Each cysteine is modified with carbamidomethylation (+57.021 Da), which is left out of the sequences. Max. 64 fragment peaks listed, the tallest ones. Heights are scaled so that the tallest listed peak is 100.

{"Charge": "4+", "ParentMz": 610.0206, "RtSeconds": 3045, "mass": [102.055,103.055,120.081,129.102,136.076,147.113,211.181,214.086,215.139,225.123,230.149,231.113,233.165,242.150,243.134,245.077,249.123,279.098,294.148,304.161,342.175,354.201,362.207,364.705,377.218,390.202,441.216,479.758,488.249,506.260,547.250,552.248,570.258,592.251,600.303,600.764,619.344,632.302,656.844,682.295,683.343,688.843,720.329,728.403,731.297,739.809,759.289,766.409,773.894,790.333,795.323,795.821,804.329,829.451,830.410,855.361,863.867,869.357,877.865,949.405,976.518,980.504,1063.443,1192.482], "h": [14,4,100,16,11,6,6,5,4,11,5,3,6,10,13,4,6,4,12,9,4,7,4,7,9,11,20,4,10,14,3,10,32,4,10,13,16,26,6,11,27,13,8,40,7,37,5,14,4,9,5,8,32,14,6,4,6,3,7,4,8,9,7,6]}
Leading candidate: DGDKNNDGRIDYDEFLEFM(+15.99)K
Estimated probability: 99%
Runners-up: n/a
Modified residues: oxidation on M19
Protein's organism: Homo sapiens
Order not fixed by the main ion series: D1-D7, G8-D11
Annotation:
mz,ion
102.06,immonium E
120.08,immonium F
129.10,y1-H2O
136.08,immonium Y
147.11,y1
215.14,internal LE-CO
225.12,internal LE-H2O
230.15,y2-CH4SO
243.13,internal LE
245.08,internal DE
279.10,internal DY
294.15,y2
342.18,y5 2+
377.22,y3-CH4SO
390.20,internal EFL
441.22,y3
506.26,y4-CH4SO
552.25,y4-H2O
570.26,y4
592.25,b11-NH3 2+
600.76,b11 2+
619.34,y5-CH4SO
682.30,b12 2+
683.34,y5
731.30,b13-NH3 2+
739.81,b13 2+
759.29,b7
766.41,y6-CH4SO
795.32,b14-H2O 2+
795.82,b14-NH3 2+
804.33,b14 2+
830.41,y6
869.36,b15-NH3 2+
877.87,b15 2+

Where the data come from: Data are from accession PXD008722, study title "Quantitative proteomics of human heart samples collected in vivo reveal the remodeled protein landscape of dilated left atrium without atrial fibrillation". The sample was sourced from Homo sapiens. Experimental condition: material: right atrium biopsy; clinical group: mitral valve regurgitation; fraction: 12. Proteins were cut into peptides with trypsin. The instrument was Q Exactive, and the fragmentation method was HCD.